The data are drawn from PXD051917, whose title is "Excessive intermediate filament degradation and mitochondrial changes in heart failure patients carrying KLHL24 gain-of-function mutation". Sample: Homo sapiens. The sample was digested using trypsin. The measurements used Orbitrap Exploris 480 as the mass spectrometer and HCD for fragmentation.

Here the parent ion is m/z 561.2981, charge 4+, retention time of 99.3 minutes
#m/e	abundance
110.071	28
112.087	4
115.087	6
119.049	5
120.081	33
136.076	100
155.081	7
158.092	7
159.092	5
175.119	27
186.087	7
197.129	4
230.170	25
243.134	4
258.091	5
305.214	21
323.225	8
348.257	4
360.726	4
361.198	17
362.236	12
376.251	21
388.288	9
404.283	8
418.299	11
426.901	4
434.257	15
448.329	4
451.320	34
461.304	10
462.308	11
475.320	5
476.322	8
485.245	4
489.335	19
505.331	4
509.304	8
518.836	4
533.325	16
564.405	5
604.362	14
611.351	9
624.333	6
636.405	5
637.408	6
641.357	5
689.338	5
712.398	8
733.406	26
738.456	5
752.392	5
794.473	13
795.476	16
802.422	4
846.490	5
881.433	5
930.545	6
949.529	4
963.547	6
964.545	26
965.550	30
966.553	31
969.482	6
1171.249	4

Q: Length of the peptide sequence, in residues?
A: It has 14 residues.

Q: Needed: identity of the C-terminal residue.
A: K (lysine).

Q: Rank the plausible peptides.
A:
#1 (tmtpro)-EVAELEANLPC(cam)TC(cam)K(tmtpro) [0.99]

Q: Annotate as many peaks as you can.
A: 305.214 -> cleaved tag; 434.257 -> b(1)+; 451.320 -> y(1)+; 485.245 -> y(5)++; 505.331 -> a(2)+; 533.325 -> b(2)+; 604.362 -> b(3)+; 611.351 -> y(2)+; 712.398 -> y(3)+; 733.406 -> b(4)+; 846.490 -> b(5)+; 969.482 -> y(5)+

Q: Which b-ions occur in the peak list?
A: b1, b2, b3, b4 and b5.

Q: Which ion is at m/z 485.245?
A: The ion observed at m/z 485.245 is y(5)++. It represents the last 5 residues (PCTCK), charge 2+.

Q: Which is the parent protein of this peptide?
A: NEDD8-conjugating enzyme UBE2F (UBE2F, Q969M7), residues 40 to 53.

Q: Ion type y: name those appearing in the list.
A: y1, y2, y3 and y5.